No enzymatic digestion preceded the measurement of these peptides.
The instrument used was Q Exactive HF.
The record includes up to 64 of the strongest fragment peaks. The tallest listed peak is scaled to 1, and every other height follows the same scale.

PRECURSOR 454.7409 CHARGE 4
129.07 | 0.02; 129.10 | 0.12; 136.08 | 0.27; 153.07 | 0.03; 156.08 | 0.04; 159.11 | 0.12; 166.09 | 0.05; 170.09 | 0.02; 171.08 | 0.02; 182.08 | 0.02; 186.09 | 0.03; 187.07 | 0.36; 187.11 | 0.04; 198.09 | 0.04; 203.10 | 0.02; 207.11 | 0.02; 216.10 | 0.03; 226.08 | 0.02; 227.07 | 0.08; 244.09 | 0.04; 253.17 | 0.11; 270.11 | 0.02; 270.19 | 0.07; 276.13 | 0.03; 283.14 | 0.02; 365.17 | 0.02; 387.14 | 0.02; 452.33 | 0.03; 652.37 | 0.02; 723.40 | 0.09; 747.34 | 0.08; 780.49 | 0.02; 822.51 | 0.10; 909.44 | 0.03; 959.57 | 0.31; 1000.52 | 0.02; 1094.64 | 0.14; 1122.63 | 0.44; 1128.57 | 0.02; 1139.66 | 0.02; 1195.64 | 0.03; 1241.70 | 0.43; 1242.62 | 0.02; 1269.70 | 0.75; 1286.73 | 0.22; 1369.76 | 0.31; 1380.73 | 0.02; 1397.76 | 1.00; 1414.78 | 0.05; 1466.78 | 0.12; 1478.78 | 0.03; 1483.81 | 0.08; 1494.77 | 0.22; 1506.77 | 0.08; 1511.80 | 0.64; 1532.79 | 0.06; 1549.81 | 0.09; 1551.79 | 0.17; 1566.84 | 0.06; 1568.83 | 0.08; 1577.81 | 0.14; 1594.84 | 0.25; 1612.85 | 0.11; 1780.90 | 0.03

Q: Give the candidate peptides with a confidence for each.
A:
#1 IRPLWRHYFQNTQG (0.99)

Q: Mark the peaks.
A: b2 at 270.19; b6 at 822.51; b7 at 959.57; b8 at 1122.63; b9 at 1269.70; b10 at 1397.76; b11 at 1511.80; b12 at 1612.85; y2-H2O at 186.09; y2-NH3 at 187.07; b2-NH3 at 253.17; b10-NH3 at 1380.73; b11-NH3 at 1494.77; b12-H2O at 1594.84; a8 at 1094.64; a9 at 1241.70; a10 at 1369.76; a11 at 1483.81; int(NT-H2O) at 198.09; int(NT) at 216.10; int(FQ) at 276.13; immonium Y at 136.08